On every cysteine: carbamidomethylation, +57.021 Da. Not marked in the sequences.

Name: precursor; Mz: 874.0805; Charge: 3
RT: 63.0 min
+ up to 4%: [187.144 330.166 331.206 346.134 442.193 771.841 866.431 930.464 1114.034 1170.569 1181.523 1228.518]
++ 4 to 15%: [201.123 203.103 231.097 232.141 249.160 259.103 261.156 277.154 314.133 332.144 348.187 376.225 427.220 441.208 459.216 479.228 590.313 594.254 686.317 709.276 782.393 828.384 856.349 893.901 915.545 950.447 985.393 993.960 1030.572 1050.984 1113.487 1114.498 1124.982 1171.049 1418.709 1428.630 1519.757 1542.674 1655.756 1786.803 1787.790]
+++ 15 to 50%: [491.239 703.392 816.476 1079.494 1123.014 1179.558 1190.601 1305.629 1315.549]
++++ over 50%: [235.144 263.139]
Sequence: VYLSGNSLMLNISDKEFDDMSNK (high, 99%)
Chemical formula: C112H178N28O40S2; Theoretical neutral mass: 2619.2197 Da; Precursor error: +0.0 ppm; Cleavages seen: 20 of 22; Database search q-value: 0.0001; Taxon: Psylliodes chrysocephalus
Explained peaks:
- a2, 235.144
- b2, 263.139
- y20²⁺, 1123.014
- y21²⁺, 1179.558
- y19²⁺, 1079.494
- y11, 1315.549
- y4, 479.228
- y20-NH3²⁺, 1114.498
- y13, 1542.674
- y5, 594.254
- int. YL-CO, 249.160
- y3, 348.187
- y15²⁺, 893.901
- b3, 376.225
- y17²⁺, 993.960
- y14, 1655.756
- y2, 261.156
- y9, 1113.487
- y16²⁺, 950.447
- int. LS, 201.123
- y21-NH3²⁺, 1171.049
- y8, 985.393
- y14²⁺, 828.384
- y18²⁺, 1050.984
- y12, 1428.630
- y6, 709.276
- y7, 856.349
- y15, 1786.803
- int. YL, 277.154
- int. SGN, 259.103
- y10, 1228.518
- y13²⁺, 771.841
- int. SGNS, 346.134

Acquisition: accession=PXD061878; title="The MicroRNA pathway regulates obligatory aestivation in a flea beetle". Origin (species): Psylliodes chrysocephalus. Conditions of this sample: material: whole body, adult females (pool of 4). Digestion: trypsin. MS instrument: Q Exactive | fragmentation: HCD.